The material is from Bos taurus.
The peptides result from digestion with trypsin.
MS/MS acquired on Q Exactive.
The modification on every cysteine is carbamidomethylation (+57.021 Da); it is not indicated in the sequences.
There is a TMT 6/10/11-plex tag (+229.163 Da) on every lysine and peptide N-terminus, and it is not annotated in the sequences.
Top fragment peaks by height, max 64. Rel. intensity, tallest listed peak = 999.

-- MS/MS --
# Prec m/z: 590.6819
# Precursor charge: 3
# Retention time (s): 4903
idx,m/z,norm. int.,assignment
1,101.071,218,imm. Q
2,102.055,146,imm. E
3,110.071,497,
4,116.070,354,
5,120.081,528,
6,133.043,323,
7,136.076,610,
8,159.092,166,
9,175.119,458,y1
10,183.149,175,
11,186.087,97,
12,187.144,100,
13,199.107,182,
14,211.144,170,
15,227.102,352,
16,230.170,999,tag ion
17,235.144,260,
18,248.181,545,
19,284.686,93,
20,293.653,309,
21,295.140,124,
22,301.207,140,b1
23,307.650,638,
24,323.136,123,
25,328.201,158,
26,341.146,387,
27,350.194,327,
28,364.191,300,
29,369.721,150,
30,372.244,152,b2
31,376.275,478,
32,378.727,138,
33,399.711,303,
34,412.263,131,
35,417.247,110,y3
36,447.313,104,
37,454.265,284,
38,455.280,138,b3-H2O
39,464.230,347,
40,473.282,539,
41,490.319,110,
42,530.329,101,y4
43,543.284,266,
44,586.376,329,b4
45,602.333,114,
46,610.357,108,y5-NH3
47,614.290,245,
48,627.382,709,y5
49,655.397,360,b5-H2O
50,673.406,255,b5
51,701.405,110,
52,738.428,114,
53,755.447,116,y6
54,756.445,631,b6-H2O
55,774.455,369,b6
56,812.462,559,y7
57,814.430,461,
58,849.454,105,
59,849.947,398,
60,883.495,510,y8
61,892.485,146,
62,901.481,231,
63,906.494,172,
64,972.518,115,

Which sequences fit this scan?
#1 AATLSTLAGQPLLER (very high)

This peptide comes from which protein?
Apolipoprotein E (APOE, Q03247), residues 209 to 223 (shared; other genes: 1).

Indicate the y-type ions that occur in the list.
y1, y3, y4, y5, y6, y7 and y8.

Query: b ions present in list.
b1, b2, b4, b5 and b6.